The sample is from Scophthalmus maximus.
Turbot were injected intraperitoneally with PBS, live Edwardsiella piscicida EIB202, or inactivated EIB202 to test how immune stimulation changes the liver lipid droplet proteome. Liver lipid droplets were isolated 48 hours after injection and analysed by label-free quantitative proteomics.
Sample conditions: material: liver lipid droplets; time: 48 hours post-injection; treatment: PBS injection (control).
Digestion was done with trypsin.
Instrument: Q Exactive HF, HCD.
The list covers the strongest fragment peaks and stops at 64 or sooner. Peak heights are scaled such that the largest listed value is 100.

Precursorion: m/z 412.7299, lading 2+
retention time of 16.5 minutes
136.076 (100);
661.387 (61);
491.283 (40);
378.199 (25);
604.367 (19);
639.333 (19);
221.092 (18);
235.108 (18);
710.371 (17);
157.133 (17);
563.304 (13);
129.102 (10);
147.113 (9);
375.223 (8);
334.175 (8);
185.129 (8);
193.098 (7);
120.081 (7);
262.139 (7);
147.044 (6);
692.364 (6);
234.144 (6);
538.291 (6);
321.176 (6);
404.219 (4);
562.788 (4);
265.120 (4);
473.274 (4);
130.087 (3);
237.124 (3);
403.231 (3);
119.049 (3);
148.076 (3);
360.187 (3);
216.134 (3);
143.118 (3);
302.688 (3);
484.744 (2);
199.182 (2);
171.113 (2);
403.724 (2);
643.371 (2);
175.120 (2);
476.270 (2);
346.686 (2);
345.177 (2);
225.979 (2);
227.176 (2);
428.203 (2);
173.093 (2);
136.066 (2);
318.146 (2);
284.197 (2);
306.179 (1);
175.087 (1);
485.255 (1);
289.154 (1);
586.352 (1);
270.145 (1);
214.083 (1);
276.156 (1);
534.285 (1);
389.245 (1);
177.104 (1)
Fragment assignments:
| m/z | ion |
|---|---|
| 147.11 | y1 +K |
| 234.14 | y2 +S |
| 321.18 | y3 +S |
| 378.20 | y4 +G |
| 491.28 | y5 +L |
| 604.37 | y6 +I |
| 302.69 | y6²⁺ |
| 661.39 | y7 +G |
| 221.09 | b2 +YG |
| 334.18 | b3 +I |
| 129.10 | y1-H2O |
| 130.09 | y1-NH3 |
| 216.13 | y2-H2O |
| 360.19 | y4-H2O |
| 473.27 | y5-H2O |
| 586.35 | y6-H2O |
| 643.37 | y7-H2O |
| 193.10 | a2 |
| 306.18 | a3 |
| 403.72 | p-H2O²⁺ |
| 404.22 | p-NH3²⁺ |
| 143.12 | int(GI-CO) |
| 171.11 | int(GI) |
| 199.18 | int(IL-CO) |
| 227.18 | int(IL) |
| 284.20 | int(GIL) |
| 345.18 | int(LGSS) |
| 136.08 | Y immonium |
Best hit: YGILGSSK, 99%
Monoisotopic mass: 823.4440 Da
Mass error: +1.5 ppm
Bonds covered: 7 of 7
Order not fixed by the main ion series: none